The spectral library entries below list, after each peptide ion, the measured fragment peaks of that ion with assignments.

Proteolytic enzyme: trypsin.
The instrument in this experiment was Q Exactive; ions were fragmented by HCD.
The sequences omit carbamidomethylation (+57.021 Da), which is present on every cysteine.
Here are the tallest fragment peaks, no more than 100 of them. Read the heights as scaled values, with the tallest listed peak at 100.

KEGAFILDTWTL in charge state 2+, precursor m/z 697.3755
Peak: 96.872 / 12
Peak: 101.072 / 7
Peak: 102.056 / 12 = immonium E
Peak: 104.053 / 5
Peak: 120.081 / 79 = immonium F
Peak: 129.103 / 27
Peak: 130.065 / 94
Peak: 132.102 / 36 = y1
Peak: 136.076 / 31
Peak: 143.118 / 7
Peak: 155.082 / 7
Peak: 157.097 / 8
Peak: 157.134 / 11
Peak: 159.092 / 93 = immonium W
Peak: 171.113 / 5
Peak: 173.129 / 11
Peak: 175.119 / 27
Peak: 177.102 / 8
Peak: 185.092 / 6
Peak: 185.128 / 6
Peak: 187.087 / 9
Peak: 187.144 / 21
Peak: 197.129 / 6
Peak: 201.123 / 8
Peak: 203.139 / 15
Peak: 215.139 / 23 = y2-H2O
Peak: 219.116 / 6
Peak: 231.115 / 7
Peak: 233.149 / 100 = y2
Peak: 240.135 / 7 = b2-H2O
Peak: 243.134 / 9
Peak: 244.093 / 11
Peak: 249.124 / 37
Peak: 258.145 / 9 = b2
Peak: 259.109 / 10
Peak: 260.142 / 8
Peak: 272.160 / 16
Peak: 277.118 / 41
Peak: 284.124 / 10
Peak: 288.134 / 26
Peak: 324.171 / 9
Peak: 358.176 / 8
Peak: 359.183 / 16
Peak: 377.192 / 14
Peak: 386.204 / 10 = b4
Peak: 387.272 / 8
Peak: 419.231 / 6 = y3
Peak: 488.260 / 9 = b9++
Peak: 529.244 / 7
Peak: 533.272 / 14 = b5
Peak: 558.295 / 5
Peak: 561.340 / 7
Peak: 567.301 / 9
Peak: 572.296 / 8 = b10-H2O++
Peak: 582.305 / 28
Peak: 583.316 / 5
Peak: 587.389 / 19
Peak: 617.294 / 7 = y5-H2O
Peak: 623.841 / 6
Peak: 632.308 / 10
Peak: 633.302 / 7
Peak: 646.357 / 33 = b6
Peak: 648.369 / 24
Peak: 686.456 / 20
Peak: 688.374 / 8
Peak: 707.309 / 22
Peak: 730.379 / 5 = y6-H2O
Peak: 747.437 / 14
Peak: 759.444 / 21 = b7
Peak: 768.423 / 7
Peak: 787.412 / 9
Peak: 818.480 / 7
Peak: 828.436 / 5
Peak: 834.407 / 7
Peak: 834.905 / 8
Peak: 835.408 / 13
Peak: 849.520 / 11
Peak: 854.377 / 18
Peak: 874.468 / 26 = b8
Peak: 886.464 / 6
Peak: 906.544 / 16
Peak: 917.457 / 5
Peak: 926.510 / 6
Peak: 931.490 / 9
Peak: 952.481 / 8
Peak: 957.506 / 18 = b9-H2O
Peak: 963.564 / 23
Peak: 975.515 / 44 = b9
Peak: 1020.584 / 88
Peak: 1044.537 / 6
Peak: 1061.567 / 5 = y9-H2O
Peak: 1088.473 / 6
Peak: 1115.573 / 12
Peak: 1119.653 / 30
Peak: 1133.588 / 19
Peak: 1143.584 / 12 = b10-H2O
Peak: 1161.595 / 35 = b10
Peak: 1244.627 / 6 = b11-H2O
Peak: 1246.668 / 7
Peak: 1262.642 / 6 = b11
How sure: 99%

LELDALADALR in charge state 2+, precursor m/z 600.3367
Peak: 84.045 / 6 = immonium E-H2O
Peak: 84.082 / 3
Peak: 86.097 / 100 = immonium L/I
Peak: 88.040 / 2 = immonium D
Peak: 93.829 / 3
Peak: 96.872 / 9
Peak: 101.072 / 5
Peak: 102.056 / 8 = immonium E
Peak: 104.053 / 2
Peak: 106.394 / 3
Peak: 106.505 / 1
Peak: 120.081 / 19
Peak: 129.102 / 4
Peak: 130.066 / 2
Peak: 130.086 / 2
Peak: 136.076 / 7
Peak: 141.102 / 3
Peak: 143.082 / 5
Peak: 143.118 / 7
Peak: 147.113 / 4
Peak: 157.134 / 6 = int AL-CO
Peak: 158.093 / 2 = y1-NH3
Peak: 159.077 / 2 = int DA-CO
Peak: 169.097 / 3
Peak: 171.113 / 5
Peak: 173.129 / 2
Peak: 175.119 / 16 = y1
Peak: 183.113 / 2
Peak: 185.129 / 6 = int AL
Peak: 185.165 / 2
Peak: 186.088 / 3
Peak: 187.071 / 2 = int DA
Peak: 191.085 / 7
Peak: 197.128 / 5
Peak: 199.181 / 3
Peak: 201.123 / 15 = int LD-CO
Peak: 205.081 / 2
Peak: 215.139 / 74 = a2
Peak: 217.082 / 2
Peak: 219.079 / 4
Peak: 225.123 / 2 = b2-H2O
Peak: 227.175 / 2
Peak: 228.135 / 2
Peak: 229.118 / 12 = int LD
Peak: 230.078 / 5
Peak: 233.165 / 2
Peak: 235.108 / 2
Peak: 243.134 / 94 = b2
Peak: 244.163 / 1
Peak: 254.149 / 2
Peak: 269.149 / 2
Peak: 285.121 / 2
Peak: 288.204 / 3 = y2
Peak: 300.156 / 15 = int LDA
Peak: 303.177 / 2
Peak: 327.131 / 2
Peak: 340.151 / 5 = int ELD-H2O
Peak: 341.220 / 1
Peak: 343.174 / 3
Peak: 356.219 / 6 = b3
Peak: 358.162 / 4 = int ELD
Peak: 358.206 / 1
Peak: 359.240 / 17 = y3
Peak: 371.193 / 3 = int DALA
Peak: 411.186 / 4
Peak: 413.239 / 3 = int LDAL
Peak: 429.198 / 9 = int ELDA
Peak: 447.219 / 4
Peak: 471.245 / 6 = b4
Peak: 474.266 / 17 = y4
Peak: 497.259 / 2
Peak: 514.290 / 3 = a5
Peak: 515.586 / 2
Peak: 524.273 / 3 = b5-H2O
Peak: 542.285 / 6 = b5
Peak: 545.305 / 41 = y5
Peak: 548.266 / 3
Peak: 560.314 / 6
Peak: 582.327 / 2
Peak: 644.377 / 6
Peak: 658.389 / 33 = y6
Peak: 664.290 / 3
Peak: 670.350 / 2
Peak: 671.346 / 2
Peak: 672.359 / 2
Peak: 688.379 / 3
Peak: 689.372 / 3
Peak: 718.867 / 4
Peak: 724.347 / 2
Peak: 729.426 / 40 = y7
Peak: 743.451 / 4
Peak: 745.404 / 3
Peak: 787.439 / 2
Peak: 813.839 / 2
Peak: 830.431 / 2
Peak: 844.453 / 53 = y8
Peak: 957.537 / 73 = y9
Peak: 970.566 / 2
Peak: 1068.568 / 2 = y10-H2O
Peak: 1086.579 / 11 = y10
How sure: 99%

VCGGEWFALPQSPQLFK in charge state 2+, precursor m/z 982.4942
Peak: 136.076 / 7
Peak: 143.118 / 5
Peak: 147.113 / 3 = y1
Peak: 159.092 / 3 = immonium W
Peak: 169.097 / 2
Peak: 175.119 / 5
Peak: 184.108 / 2
Peak: 200.103 / 2
Peak: 214.155 / 3 = int QL-CO
Peak: 226.119 / 5 = int PQ
Peak: 232.111 / 5 = a2
Peak: 235.144 / 2
Peak: 242.150 / 3 = int QL
Peak: 243.080 / 3
Peak: 244.093 / 2 = int GGE
Peak: 258.108 / 3
Peak: 260.106 / 12 = b2
Peak: 275.081 / 4 = int CGG
Peak: 278.114 / 2
Peak: 286.139 / 4
Peak: 294.182 / 5 = y2
Peak: 313.150 / 3 = int PQS
Peak: 317.128 / 2 = b3
Peak: 329.147 / 4
Peak: 333.189 / 2
Peak: 339.203 / 3 = int LPQ
Peak: 374.150 / 3 = b4
Peak: 404.124 / 12 = int CGGE
Peak: 405.192 / 2 = int WFA
Peak: 407.265 / 2 = y3
Peak: 430.171 / 3 = int GGEW
Peak: 458.171 / 3
Peak: 461.247 / 14
Peak: 475.198 / 4 = a5
Peak: 485.180 / 2 = b5-H2O
Peak: 503.192 / 8 = b5
Peak: 538.262 / 3 = int PQSPQ
Peak: 562.205 / 2
Peak: 576.276 / 8
Peak: 590.202 / 8
Peak: 614.277 / 2
Peak: 617.258 / 3
Peak: 623.789 / 4
Peak: 624.288 / 6
Peak: 632.378 / 19 = y5
Peak: 644.248 / 4
Peak: 648.275 / 3
Peak: 651.351 / 6 = int PQSPQL
Peak: 659.309 / 3
Peak: 659.809 / 4
Peak: 661.274 / 5 = a6
Peak: 673.327 / 24
Peak: 689.270 / 7 = b6
Peak: 691.295 / 3
Peak: 719.410 / 10 = y6
Peak: 737.270 / 5
Peak: 761.365 / 3
Peak: 788.430 / 4
Peak: 791.310 / 3
Peak: 798.417 / 5
Peak: 802.348 / 2
Peak: 808.314 / 8
Peak: 819.363 / 5
Peak: 836.352 / 7
Peak: 837.381 / 4
Peak: 862.353 / 2
Peak: 884.502 / 3
Peak: 903.445 / 3
Peak: 907.375 / 8 = b8
Peak: 908.366 / 4
Peak: 918.436 / 6
Peak: 921.394 / 7
Peak: 926.515 / 3 = y8-H2O
Peak: 927.505 / 2
Peak: 944.521 / 100 = y8
Peak: 960.475 / 14
Peak: 964.436 / 2
Peak: 965.443 / 3
Peak: 975.444 / 2
Peak: 989.474 / 3
Peak: 990.466 / 3
Peak: 992.469 / 3 = a9
Peak: 1020.462 / 9 = b9
Peak: 1031.513 / 13
Peak: 1057.605 / 20 = y9
Peak: 1078.489 / 3
Peak: 1079.487 / 5
Peak: 1128.643 / 24 = y10
Peak: 1142.561 / 2
Peak: 1144.600 / 8
Peak: 1241.556 / 3
Peak: 1242.555 / 6
Peak: 1247.575 / 2
Peak: 1257.695 / 4 = y11-H2O
Peak: 1275.712 / 18 = y11
Peak: 1288.675 / 2
Peak: 1328.725 / 2
Peak: 1385.814 / 2
Peak: 1461.792 / 10 = y12
Peak: 1704.881 / 4 = y15
How sure: 99%

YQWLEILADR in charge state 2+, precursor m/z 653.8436
Peak: 96.870 / 5
Peak: 96.877 / 5
Peak: 101.072 / 5 = immonium Q
Peak: 102.055 / 4 = immonium E
Peak: 112.841 / 5
Peak: 112.952 / 2
Peak: 120.081 / 16
Peak: 129.103 / 6
Peak: 133.043 / 6
Peak: 136.076 / 97 = immonium Y
Peak: 143.118 / 12
Peak: 147.044 / 3
Peak: 147.113 / 5
Peak: 157.134 / 8 = int LA-CO
Peak: 159.077 / 4
Peak: 159.092 / 10 = immonium W
Peak: 169.097 / 4
Peak: 169.133 / 3
Peak: 171.113 / 3
Peak: 173.129 / 17
Peak: 175.119 / 39 = y1
Peak: 181.061 / 3
Peak: 181.097 / 48
Peak: 183.149 / 3
Peak: 185.129 / 6 = int LA
Peak: 185.165 / 2
Peak: 187.144 / 3
Peak: 197.129 / 5
Peak: 198.087 / 2
Peak: 200.139 / 3
Peak: 201.124 / 13
Peak: 211.144 / 3
Peak: 214.155 / 3
Peak: 215.140 / 5 = int LE-CO
Peak: 228.135 / 4
Peak: 229.119 / 5
Peak: 242.150 / 3
Peak: 243.134 / 4 = int LE
Peak: 244.166 / 4
Peak: 254.150 / 3
Peak: 256.202 / 8
Peak: 258.077 / 4
Peak: 259.140 / 3
Peak: 264.135 / 4 = a2
Peak: 268.166 / 5
Peak: 272.126 / 5
Peak: 272.178 / 6 = int WL-CO
Peak: 275.103 / 21 = b2-NH3
Peak: 286.140 / 4
Peak: 288.203 / 3
Peak: 290.145 / 4 = y2
Peak: 292.129 / 70 = b2
Peak: 300.168 / 3 = int WL
Peak: 305.645 / 4
Peak: 315.172 / 4
Peak: 357.214 / 2
Peak: 360.197 / 4
Peak: 361.183 / 10 = y3
Peak: 411.202 / 3 = int WLE-H2O
Peak: 426.199 / 3
Peak: 427.202 / 4
Peak: 429.214 / 3 = int WLE
Peak: 439.227 / 2
Peak: 454.302 / 4
Peak: 461.182 / 3 = b3-NH3
Peak: 474.268 / 14 = y4
Peak: 478.208 / 11 = b3
Peak: 488.321 / 3
Peak: 512.296 / 2
Peak: 513.229 / 6
Peak: 539.278 / 3
Peak: 540.289 / 7
Peak: 561.303 / 3
Peak: 563.305 / 12 = y9-H2O++
Peak: 587.352 / 24 = y5
Peak: 591.293 / 4 = b4
Peak: 601.403 / 3
Peak: 602.327 / 4
Peak: 609.344 / 3
Peak: 635.362 / 4
Peak: 636.336 / 6
Peak: 647.318 / 3
Peak: 701.400 / 3
Peak: 709.356 / 7
Peak: 716.395 / 45 = y6
Peak: 766.427 / 15
Peak: 773.417 / 13
Peak: 788.867 / 4
Peak: 789.382 / 3
Peak: 808.405 / 4
Peak: 829.480 / 38 = y7
Peak: 860.892 / 3
Peak: 879.993 / 9
Peak: 886.511 / 4
Peak: 896.439 / 3
Peak: 912.466 / 3
Peak: 921.611 / 5
Peak: 1015.558 / 100 = y8
Peak: 1046.536 / 4
Peak: 1126.593 / 7 = y9-NH3
How sure: 99%